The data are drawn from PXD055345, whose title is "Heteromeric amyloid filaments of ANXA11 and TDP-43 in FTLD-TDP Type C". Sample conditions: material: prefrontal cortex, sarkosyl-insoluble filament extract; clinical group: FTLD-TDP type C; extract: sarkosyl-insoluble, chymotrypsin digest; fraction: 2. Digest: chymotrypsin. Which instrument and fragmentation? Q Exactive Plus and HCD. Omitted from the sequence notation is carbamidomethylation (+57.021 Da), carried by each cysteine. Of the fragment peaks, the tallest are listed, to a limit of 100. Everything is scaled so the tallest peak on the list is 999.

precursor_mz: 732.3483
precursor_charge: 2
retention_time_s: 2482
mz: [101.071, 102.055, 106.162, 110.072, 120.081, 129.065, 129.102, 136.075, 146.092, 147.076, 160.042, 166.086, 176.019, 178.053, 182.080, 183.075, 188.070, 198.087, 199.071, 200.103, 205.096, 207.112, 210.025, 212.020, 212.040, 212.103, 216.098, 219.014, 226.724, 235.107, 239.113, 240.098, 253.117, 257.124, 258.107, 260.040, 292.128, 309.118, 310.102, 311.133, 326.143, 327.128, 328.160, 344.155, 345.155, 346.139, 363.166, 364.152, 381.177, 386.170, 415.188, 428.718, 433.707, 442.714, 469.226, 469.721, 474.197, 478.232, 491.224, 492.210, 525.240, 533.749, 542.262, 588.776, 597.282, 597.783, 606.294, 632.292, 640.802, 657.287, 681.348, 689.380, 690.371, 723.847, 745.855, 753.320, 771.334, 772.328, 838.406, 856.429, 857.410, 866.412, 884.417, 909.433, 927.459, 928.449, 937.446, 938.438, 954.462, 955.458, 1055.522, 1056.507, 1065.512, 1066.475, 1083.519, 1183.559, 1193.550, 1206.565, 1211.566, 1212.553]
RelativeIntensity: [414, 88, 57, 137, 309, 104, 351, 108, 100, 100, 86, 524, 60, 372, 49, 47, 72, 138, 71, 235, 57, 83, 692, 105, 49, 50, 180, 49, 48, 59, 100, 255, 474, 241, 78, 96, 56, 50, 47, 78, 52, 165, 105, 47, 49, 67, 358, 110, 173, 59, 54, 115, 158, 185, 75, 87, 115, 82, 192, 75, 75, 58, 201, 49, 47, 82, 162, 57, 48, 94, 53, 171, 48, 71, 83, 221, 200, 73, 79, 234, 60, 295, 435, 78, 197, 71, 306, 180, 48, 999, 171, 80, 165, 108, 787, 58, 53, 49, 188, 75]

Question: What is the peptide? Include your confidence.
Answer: EQQRDNLAQQSF - very strong

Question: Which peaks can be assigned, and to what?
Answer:
m/z 955.458: b8
m/z 1083.519: b9
m/z 166.086: y1
m/z 253.117: y2
m/z 884.417: b7
m/z 101.071: Imm-Q
m/z 363.166: y3-H2O
m/z 120.081: Imm-F
m/z 937.446: b8-H2O
m/z 866.412: b7-H2O
m/z 240.098: b2-H2O
m/z 257.124: internal QQ
m/z 200.103: internal AQ
m/z 856.429: a7
m/z 753.320: b6-H2O
m/z 542.262: b4
m/z 771.334: b6
m/z 927.459: a8
m/z 491.224: y4-H2O
m/z 1211.566: b10
m/z 442.714: b7²⁺
m/z 938.438: b8-NH3
m/z 216.098: internal QS
m/z 381.177: y3
m/z 1055.522: a9
m/z 1065.512: b9-H2O
m/z 606.294: b10²⁺
m/z 433.707: b7-H2O²⁺
m/z 198.087: internal QS-H2O
m/z 364.152: y3-NH3
m/z 1066.475: b9-NH3
m/z 328.160: internal AQQ
m/z 657.287: b5
m/z 102.055: a1
m/z 469.721: b8-NH3²⁺
m/z 478.232: b8²⁺
m/z 597.783: b10-NH3²⁺
m/z 258.107: b2
m/z 469.226: b8-H2O²⁺
m/z 492.210: y4-NH3
m/z 525.240: b4-NH3
m/z 386.170: b3
m/z 235.107: y2-H2O
m/z 533.749: b9-NH3²⁺
m/z 1193.550: b10-H2O
m/z 326.143: internal QQS-H2O
m/z 1206.565: y10
m/z 640.802: b11-H2O²⁺
m/z 344.155: internal QQS
m/z 597.282: b10-H2O²⁺

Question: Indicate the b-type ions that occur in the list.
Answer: b2, b3, b4, b5, b6, b7, b8, b9 and b10.